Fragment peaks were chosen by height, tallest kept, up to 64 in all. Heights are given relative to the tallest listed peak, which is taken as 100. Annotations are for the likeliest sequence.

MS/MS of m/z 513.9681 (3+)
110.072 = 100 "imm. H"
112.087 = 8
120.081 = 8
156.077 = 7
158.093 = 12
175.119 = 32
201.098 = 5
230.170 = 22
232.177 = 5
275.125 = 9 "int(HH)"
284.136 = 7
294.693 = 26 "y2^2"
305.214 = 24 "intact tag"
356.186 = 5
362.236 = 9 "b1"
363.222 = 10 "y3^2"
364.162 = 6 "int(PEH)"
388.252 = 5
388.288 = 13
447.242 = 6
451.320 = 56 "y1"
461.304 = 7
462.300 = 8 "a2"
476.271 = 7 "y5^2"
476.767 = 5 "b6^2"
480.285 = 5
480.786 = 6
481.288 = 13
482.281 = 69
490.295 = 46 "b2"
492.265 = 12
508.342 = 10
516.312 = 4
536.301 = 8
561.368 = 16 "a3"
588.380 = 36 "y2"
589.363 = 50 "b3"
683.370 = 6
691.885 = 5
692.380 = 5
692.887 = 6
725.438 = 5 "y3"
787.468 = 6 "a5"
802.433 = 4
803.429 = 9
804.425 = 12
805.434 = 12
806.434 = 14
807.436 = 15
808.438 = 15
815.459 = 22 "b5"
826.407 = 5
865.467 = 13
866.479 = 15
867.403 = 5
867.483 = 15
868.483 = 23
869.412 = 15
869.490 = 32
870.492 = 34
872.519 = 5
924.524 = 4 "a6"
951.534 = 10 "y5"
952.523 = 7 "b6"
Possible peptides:
  [TMTpro]-GQVPEHHK[TMTpro] (99%)
Share of listed intensity explained: 46% | Order taken from the database: P4-E5

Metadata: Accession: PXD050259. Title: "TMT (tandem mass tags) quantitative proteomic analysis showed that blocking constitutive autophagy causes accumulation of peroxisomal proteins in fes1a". The specimen is from Arabidopsis thaliana. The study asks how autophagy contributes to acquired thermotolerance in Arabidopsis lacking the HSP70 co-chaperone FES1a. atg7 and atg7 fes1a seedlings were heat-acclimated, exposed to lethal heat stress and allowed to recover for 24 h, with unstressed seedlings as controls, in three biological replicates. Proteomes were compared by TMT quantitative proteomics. Sample conditions: material: seedlings; medium: MS solid medium. Enzyme used for proteolysis: trypsin. Acquired on Q Exactive HF with HCD.